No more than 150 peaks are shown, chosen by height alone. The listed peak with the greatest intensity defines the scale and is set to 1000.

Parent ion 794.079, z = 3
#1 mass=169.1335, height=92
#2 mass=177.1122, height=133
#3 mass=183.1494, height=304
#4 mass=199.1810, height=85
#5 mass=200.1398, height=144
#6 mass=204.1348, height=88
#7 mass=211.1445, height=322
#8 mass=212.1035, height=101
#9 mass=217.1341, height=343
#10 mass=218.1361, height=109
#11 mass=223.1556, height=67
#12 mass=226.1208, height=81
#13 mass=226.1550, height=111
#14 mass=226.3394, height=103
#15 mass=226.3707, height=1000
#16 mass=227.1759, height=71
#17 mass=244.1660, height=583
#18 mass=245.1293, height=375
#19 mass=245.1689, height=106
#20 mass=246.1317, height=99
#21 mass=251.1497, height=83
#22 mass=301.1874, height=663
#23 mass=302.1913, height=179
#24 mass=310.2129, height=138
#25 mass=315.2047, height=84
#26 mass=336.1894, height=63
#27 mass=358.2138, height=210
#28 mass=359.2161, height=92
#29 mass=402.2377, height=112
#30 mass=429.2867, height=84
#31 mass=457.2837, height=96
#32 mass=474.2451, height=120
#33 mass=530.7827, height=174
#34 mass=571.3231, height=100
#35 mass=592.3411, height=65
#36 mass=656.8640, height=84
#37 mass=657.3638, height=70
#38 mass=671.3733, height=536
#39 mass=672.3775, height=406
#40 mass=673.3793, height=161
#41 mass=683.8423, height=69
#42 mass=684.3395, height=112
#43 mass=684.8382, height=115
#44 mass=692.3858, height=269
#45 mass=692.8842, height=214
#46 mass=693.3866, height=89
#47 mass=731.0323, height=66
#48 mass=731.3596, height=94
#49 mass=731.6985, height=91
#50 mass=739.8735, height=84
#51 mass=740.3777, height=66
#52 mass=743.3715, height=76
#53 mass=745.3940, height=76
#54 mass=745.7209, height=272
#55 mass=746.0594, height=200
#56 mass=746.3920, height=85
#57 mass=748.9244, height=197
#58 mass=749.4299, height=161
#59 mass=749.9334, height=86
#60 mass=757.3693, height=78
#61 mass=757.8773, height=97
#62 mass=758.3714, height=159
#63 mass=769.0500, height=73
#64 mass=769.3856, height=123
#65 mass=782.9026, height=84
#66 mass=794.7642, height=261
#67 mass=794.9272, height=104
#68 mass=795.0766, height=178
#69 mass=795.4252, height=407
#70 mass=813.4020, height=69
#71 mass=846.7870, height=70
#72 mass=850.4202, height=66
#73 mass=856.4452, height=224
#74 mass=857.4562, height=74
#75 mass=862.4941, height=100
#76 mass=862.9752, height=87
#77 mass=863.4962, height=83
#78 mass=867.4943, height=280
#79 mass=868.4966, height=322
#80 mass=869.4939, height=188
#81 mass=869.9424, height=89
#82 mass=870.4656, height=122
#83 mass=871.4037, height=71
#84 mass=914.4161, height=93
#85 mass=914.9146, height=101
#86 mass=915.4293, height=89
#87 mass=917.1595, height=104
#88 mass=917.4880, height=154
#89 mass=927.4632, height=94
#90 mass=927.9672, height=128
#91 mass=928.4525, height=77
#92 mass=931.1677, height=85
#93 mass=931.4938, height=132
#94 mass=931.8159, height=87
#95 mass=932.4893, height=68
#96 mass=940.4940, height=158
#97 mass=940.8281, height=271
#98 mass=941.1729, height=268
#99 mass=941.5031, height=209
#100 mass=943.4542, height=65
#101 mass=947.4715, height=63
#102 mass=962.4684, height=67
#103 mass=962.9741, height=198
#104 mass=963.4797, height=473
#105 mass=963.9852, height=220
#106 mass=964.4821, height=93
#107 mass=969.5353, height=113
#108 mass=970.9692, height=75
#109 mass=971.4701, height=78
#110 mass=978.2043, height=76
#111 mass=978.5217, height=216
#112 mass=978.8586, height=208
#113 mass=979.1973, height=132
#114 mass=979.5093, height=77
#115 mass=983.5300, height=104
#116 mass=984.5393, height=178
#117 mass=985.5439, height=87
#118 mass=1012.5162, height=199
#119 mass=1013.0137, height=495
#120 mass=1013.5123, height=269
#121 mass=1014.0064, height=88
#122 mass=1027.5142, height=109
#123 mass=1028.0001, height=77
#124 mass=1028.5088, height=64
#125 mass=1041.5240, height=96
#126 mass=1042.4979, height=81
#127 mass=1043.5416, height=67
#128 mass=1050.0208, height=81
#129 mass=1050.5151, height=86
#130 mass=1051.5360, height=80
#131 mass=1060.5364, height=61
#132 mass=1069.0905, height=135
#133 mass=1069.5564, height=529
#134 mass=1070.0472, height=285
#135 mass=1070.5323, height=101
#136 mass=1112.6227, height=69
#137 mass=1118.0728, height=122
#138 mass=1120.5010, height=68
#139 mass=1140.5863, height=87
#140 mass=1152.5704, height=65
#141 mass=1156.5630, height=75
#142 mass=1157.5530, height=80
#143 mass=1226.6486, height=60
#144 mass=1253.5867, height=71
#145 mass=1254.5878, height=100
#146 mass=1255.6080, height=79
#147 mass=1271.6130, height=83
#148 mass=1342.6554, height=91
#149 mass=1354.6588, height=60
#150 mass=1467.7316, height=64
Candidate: FPLVADLFHDDKDPVPATTPGK 0.90
Modified residues: none; Matched intensity: 18%; Protein match: Unconventional myosin-Vb (MYO5B, Q9ULV0); Organism: Homo sapiens
Assigned peaks: 204.1348 y2, 301.1874 y3, 402.2377 y4, 671.3733 y7, 336.1894 y7++, 867.4943 y9, 962.4684 y18++, 245.1293 b2, 358.2138 b3, 457.2837 b4, 757.3693 b13++, 217.1341 a2, 429.2867 a4, 218.1361 a2 isotope, 246.1317 b2 isotope, 302.1913 y3 isotope, 359.2161 b3 isotope, 672.3775 y7 isotope, 673.3793 y7 2nd isotope, 757.8773 b13++ isotope

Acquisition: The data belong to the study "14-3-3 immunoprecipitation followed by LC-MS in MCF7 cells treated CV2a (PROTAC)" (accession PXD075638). This sample is of Homo sapiens origin. Experimental condition: strain: MCF7; material: cells; extract: pan-14-3-3 immunoprecipitation. Enzymatic digestion was performed using trypsin. Acquisition: HCD on Orbitrap Exploris 480.